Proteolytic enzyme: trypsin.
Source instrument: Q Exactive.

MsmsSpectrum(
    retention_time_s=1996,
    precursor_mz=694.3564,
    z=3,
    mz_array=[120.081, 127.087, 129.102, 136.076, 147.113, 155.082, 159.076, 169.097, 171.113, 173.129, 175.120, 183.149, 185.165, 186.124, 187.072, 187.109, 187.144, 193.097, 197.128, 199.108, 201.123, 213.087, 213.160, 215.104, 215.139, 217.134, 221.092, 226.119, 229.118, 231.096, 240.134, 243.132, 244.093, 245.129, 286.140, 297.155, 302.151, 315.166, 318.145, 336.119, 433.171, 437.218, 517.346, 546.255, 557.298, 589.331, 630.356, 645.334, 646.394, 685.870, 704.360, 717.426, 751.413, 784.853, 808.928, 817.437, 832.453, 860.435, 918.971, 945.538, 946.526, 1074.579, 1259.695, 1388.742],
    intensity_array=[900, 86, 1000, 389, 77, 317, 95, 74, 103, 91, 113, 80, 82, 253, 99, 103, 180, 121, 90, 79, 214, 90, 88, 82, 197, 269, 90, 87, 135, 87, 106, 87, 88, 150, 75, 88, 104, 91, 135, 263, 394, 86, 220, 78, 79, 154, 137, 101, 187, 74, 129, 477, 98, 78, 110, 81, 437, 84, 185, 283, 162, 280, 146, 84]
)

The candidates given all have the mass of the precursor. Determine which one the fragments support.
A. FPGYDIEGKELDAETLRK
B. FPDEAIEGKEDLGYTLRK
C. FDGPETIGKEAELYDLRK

A (FPGYDIEGKELDAETLRK).

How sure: firm, 99%
Identified fragments: {"147.113": "y1", "517.346": "y4", "646.394": "y5", "717.426": "y6", "832.453": "y7", "945.538": "y8", "1074.579": "y9", "1259.695": "y11", "630.356": "y11++", "1388.742": "y12", "751.413": "y13++", "808.928": "y14++", "918.971": "y16++", "645.334": "y17+++", "245.129": "b2", "302.151": "b3", "129.102": "y1-H2O", "685.870": "y12-H2O++", "217.134": "a2", "127.087": "internal-PG-CO", "155.082": "internal-PG", "159.076": "internal-EG-CO", "186.124": "internal-GK", "187.072": "internal-EG", "187.144": "internal-TL-CO", "193.097": "internal-GY-CO", "197.128": "internal-TL-H2O", "201.123": "internal-DI-CO", "213.087": "internal-ET-H2O", "215.139": "internal-TL", "221.092": "internal-GY", "229.118": "internal-DI", "231.096": "internal-ET", "243.132": "internal-IE", "297.155": "internal-EGK-H2O", "315.166": "internal-EGK", "318.145": "internal-PGY", "336.119": "internal-GYD", "433.171": "internal-PGYD", "546.255": "internal-PGYDI", "120.081": "Imm-F", "136.076": "Imm-Y"}